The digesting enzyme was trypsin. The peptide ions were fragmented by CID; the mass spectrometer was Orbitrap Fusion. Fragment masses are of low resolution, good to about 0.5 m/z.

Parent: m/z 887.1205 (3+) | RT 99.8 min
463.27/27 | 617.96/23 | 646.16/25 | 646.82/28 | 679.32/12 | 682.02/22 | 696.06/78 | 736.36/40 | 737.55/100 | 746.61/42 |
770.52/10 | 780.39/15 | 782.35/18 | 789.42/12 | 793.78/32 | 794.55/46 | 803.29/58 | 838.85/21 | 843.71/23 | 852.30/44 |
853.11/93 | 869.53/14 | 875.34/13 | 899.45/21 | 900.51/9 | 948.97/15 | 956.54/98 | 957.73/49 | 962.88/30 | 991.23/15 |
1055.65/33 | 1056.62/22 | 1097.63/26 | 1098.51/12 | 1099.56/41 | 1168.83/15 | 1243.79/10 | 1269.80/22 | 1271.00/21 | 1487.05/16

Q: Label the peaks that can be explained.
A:
463.27  y2
679.32  y4
736.36  y5
899.45  y6
956.54  y7
1055.65  y8
1168.83  y9
1269.80  y10
869.53  b6
1097.63  b8
617.96  b9^2
646.16  b10^2
696.06  b11^2
746.61  b12^2
803.29  b13^2
852.30  b14^2
962.88  b16^2
991.23  b17^2
737.55  b12-18^2
843.71  b14-18^2
782.35  b5 or y13^2
900.51  y6 isotope
957.73  y7 isotope
1098.51  b8 isotope

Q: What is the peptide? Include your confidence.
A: (tmt)-AC(cam)SAYSLDHGVTLVGYGTDSK(tmt) [99%]

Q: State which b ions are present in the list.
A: b6, b8, b9, b10, b11, b12, b13, b14, b16 and b17.

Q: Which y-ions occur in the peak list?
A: y2, y4, y5, y6, y7, y8, y9 and y10.

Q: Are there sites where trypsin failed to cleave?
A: Zero.

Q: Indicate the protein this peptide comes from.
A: Cysteine proteinase 3 (PAPYR_4422, A0ABQ8UKC4), residues 262 to 282.